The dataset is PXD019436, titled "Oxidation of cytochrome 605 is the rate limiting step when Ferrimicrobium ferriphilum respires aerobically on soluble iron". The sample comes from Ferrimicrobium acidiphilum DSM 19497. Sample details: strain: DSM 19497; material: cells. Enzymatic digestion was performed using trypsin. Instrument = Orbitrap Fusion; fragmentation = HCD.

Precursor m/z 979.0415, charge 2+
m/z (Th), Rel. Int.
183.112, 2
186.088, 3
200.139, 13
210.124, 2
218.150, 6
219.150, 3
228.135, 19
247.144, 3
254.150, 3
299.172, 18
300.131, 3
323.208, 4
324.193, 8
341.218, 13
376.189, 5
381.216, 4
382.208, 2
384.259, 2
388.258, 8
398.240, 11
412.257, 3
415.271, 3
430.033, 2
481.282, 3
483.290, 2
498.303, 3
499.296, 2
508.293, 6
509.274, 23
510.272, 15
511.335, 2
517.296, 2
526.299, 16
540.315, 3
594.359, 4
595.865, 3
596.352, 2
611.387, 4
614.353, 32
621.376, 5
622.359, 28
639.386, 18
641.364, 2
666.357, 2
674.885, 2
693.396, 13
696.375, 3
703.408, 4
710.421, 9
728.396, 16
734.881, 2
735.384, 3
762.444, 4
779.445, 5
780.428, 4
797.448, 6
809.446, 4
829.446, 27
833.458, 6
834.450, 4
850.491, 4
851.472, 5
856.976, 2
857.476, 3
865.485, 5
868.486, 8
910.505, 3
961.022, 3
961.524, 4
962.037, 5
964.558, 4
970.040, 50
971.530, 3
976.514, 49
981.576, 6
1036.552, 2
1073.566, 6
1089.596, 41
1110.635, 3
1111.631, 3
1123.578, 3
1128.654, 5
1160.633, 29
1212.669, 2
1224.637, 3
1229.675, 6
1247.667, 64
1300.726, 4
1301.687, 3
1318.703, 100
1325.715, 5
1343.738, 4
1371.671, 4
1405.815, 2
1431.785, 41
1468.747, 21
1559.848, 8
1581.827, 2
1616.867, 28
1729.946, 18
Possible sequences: {"QVLGQIASALFTNPEGLAK": "99%"}
Mods: none | Chemical formula: C88H145N23O27 | Monoisotopic mass: 1956.0680 Da | Error: +0.2 ppm | Protein: Flagellar hook protein FlgE (flgE, A0A0D8FTH9) | Taxon: Ferrimicrobium acidiphilum | Precursor neutral mass: 1956.068 Da
Assigned peaks: 1318.703 [y13]; 1247.667 [y12]; 970.040 [p-H2O++]; 976.514 [y9]; 1431.785 [y14]; 1089.596 [y10]; 614.353 [y6]; 1160.633 [y11]; 1616.867 [y16]; 622.359 [b6-NH3]; 829.446 [y8]; 509.274 [b5-NH3]; 228.135 [b2]; 299.172 [int(LGQ)]; 1729.946 [y17]; 639.386 [b6]; 728.396 [y7]; 526.299 [b5]; 341.218 [b3]; 693.396 [b7-NH3]; 200.139 [a2]; 398.240 [b4]; 710.421 [b7]; 1559.848 [y15]; 388.258 [y4]; 324.193 [b3-NH3]; 868.486 [b9]; 981.576 [b10]; 797.448 [b8]; 508.293 [b5-H2O]; 218.150 [y2]; 621.376 [b6-H2O]; 779.445 [b8-H2O]; 851.472 [b9-NH3]; 1325.715 [b13-H2O]; 865.485 [y17++]; 1128.654 [b11]; 964.558 [b10-NH3]; 381.216 [b4-NH3]; 780.428 [y15++]; 611.387 [a6]; 1343.738 [b13]; 323.208 [b3-H2O]; 412.257 [int(LGQI)]; 1111.631 [b11-H2O isotope]; 1301.687 [y13-NH3]; 1110.635 [b11-H2O]; 498.303 [a5]; 186.088 [int(GQ)]; 210.124 [b2-H2O]; 517.296 [y5]; 1212.669 [b12-NH3]